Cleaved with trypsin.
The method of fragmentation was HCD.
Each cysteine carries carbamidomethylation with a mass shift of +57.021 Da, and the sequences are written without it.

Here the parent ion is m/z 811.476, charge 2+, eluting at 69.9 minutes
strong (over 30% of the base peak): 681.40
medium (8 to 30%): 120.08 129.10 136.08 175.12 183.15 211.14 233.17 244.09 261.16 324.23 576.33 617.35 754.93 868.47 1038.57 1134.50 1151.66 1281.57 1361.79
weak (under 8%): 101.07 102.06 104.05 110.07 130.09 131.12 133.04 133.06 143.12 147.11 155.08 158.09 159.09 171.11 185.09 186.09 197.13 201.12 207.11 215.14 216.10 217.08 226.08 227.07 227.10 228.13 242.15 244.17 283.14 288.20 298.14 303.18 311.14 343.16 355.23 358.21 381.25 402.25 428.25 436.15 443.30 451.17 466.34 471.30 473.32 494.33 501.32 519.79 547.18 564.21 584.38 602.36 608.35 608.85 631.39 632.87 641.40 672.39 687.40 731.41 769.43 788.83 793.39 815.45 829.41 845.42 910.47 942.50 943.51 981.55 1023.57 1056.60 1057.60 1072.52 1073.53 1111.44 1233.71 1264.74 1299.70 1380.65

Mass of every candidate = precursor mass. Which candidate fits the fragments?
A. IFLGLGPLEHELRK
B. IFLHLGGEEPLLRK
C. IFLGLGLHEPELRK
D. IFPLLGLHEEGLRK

Select D (IFPLLGLHEEGLRK).

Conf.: 0.99
Fragment annotation: [(147.11, "y(1)"), (473.32, "y(4)"), (602.36, "y(5)"), (731.41, "y(6)"), (868.47, "y(7)"), (981.55, "y(8)"), (1038.57, "y(9)"), (519.79, "y(9)(2+)"), (1151.66, "y(10)"), (576.33, "y(10)(2+)"), (1264.74, "y(11)"), (632.87, "y(11)(2+)"), (1361.79, "y(12)"), (681.40, "y(12)(2+)"), (754.93, "y(13)(2+)"), (261.16, "b(2)"), (358.21, "b(3)"), (471.30, "b(4)"), (584.38, "b(5)"), (641.40, "b(6)"), (129.10, "y(1)-H2O"), (130.09, "y(1)-NH3"), (672.39, "y(12)-H2O(2+)"), (233.17, "a(2)"), (443.30, "a(4)"), (143.12, "int LG-CO"), (171.11, "int LG"), (183.15, "int PL-CO"), (211.14, "int PL"), (324.23, "int PLL"), (381.25, "int PLLG"), (494.33, "int PLLGL"), (631.39, "int PLLGLH"), (102.06, "immonium E"), (110.07, "immonium H"), (120.08, "immonium F")]